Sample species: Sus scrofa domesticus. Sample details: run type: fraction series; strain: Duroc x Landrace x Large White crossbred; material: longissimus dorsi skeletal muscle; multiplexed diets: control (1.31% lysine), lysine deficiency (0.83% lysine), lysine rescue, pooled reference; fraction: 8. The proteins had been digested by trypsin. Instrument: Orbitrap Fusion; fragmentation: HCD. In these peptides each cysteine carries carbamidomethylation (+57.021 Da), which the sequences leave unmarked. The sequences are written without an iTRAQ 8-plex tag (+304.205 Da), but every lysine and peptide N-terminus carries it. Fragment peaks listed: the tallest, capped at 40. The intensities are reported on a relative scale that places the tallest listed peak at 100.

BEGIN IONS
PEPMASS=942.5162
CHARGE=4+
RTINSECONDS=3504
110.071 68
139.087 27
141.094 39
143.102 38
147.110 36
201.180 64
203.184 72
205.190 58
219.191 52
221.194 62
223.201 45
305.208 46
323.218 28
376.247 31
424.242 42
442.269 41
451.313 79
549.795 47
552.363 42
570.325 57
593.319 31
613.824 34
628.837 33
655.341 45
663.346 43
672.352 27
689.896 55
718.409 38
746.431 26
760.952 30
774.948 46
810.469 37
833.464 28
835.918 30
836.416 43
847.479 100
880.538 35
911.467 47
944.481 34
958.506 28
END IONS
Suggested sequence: unknown